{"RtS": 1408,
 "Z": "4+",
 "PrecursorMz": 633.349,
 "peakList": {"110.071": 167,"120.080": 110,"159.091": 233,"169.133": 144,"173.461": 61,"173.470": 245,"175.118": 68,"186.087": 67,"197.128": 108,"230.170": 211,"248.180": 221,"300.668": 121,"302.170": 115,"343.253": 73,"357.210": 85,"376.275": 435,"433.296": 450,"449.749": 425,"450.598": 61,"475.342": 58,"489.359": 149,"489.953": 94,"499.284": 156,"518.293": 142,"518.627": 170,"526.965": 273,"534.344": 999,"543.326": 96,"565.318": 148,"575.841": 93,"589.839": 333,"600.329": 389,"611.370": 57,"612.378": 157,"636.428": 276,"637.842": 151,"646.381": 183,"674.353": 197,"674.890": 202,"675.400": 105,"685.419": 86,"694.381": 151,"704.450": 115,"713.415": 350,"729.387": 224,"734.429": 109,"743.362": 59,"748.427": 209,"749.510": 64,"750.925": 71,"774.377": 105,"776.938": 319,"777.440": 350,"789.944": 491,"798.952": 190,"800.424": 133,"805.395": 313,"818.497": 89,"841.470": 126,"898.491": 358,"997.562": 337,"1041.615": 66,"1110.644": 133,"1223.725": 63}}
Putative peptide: [+229.1629]-ANQGIQGVIINSGC[+57.0215]ANAVTGK[+229.1629] 99%
Modifications: a TMT 6/10/11-plex tag on the N-terminus, carbamidomethylation on C14 and a TMT 6/10/11-plex tag on K21
Calculated monoisotopic mass: 2529.3739 Da
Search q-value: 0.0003
Species: Chaetomium thermophilum
Neutral mass: 2529.367 Da
Ion assignments:
* 376.275 = y1
* 433.296 = y2
* 534.344 = y3
* 704.450 = y5
* 818.497 = y6
* 600.329 = b4
* 713.415 = b5
* 841.470 = b6
* 898.491 = b7
* 997.562 = b8
* 1110.644 = b9
* 1223.725 = b10
* 685.419 = a5
* 230.170 = cleaved tag

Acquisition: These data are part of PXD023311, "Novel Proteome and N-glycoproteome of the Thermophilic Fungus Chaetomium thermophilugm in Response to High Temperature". Sample from Thermochaetoides thermophila. Sample conditions: strain: CGMCC 3.17990; material: mycelium; medium: CCM medium; time: 3 days growth; temperature: 30, 50 and 55 °C mixed in one TMT set; fraction: 1. The protein sample was treated with trypsin for digestion. The measurements used Q Exactive Plus as the mass spectrometer and HCD for fragmentation.